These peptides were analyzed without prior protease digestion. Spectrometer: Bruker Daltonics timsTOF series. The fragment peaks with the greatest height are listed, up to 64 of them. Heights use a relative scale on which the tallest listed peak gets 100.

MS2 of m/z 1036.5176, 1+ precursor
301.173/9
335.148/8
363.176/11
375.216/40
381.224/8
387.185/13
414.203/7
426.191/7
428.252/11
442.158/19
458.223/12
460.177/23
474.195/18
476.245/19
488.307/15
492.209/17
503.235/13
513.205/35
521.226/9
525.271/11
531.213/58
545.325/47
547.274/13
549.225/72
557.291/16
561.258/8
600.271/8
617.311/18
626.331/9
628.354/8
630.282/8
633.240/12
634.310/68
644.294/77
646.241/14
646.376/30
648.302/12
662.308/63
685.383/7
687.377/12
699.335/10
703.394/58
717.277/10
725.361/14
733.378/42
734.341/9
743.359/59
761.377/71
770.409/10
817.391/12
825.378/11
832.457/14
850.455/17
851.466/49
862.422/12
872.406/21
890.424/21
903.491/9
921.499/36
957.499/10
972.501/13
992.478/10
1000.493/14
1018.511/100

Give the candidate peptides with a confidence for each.
DAFGTGIVEK
Reliability: confident, 99%

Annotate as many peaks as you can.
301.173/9 [unassigned]
335.148/8 [unassigned]
363.176/11 [unassigned]
375.216/40 [y3]
381.224/8 [unassigned]
387.185/13 [unassigned]
414.203/7 [unassigned]
426.191/7 [unassigned]
428.252/11 [unassigned]
442.158/19 [unassigned]
458.223/12 [unassigned]
460.177/23 [unassigned]
474.195/18 [b5-H2O]
476.245/19 [unassigned]
488.307/15 [y4]
492.209/17 [b5]
503.235/13 [unassigned]
513.205/35 [unassigned]
521.226/9 [a6]
525.271/11 [unassigned]
531.213/58 [b6-H2O]
545.325/47 [y5]
547.274/13 [unassigned]
549.225/72 [b6]
557.291/16 [unassigned]
561.258/8 [unassigned]
600.271/8 [unassigned]
617.311/18 [unassigned]
626.331/9 [unassigned]
628.354/8 [y6-H2O]
630.282/8 [unassigned]
633.240/12 [unassigned]
634.310/68 [a7]
644.294/77 [b7-H2O]
646.241/14 [unassigned]
646.376/30 [y6]
648.302/12 [unassigned]
662.308/63 [b7]
685.383/7 [y7-H2O]
687.377/12 [unassigned]
699.335/10 [unassigned]
703.394/58 [y7]
717.277/10 [unassigned]
725.361/14 [unassigned]
733.378/42 [a8]
734.341/9 [unassigned]
743.359/59 [b8-H2O]
761.377/71 [b8]
770.409/10 [unassigned]
817.391/12 [unassigned]
825.378/11 [unassigned]
832.457/14 [y8-H2O]
850.455/17 [y8]
851.466/49 [unassigned]
862.422/12 [a9]
872.406/21 [b9-H2O]
890.424/21 [b9]
903.491/9 [y9-H2O]
921.499/36 [y9]
957.499/10 [unassigned]
972.501/13 [unassigned]
992.478/10 [unassigned]
1000.493/14 [unassigned]
1018.511/100 [prec-H2O]

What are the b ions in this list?
b5, b6, b7, b8 and b9.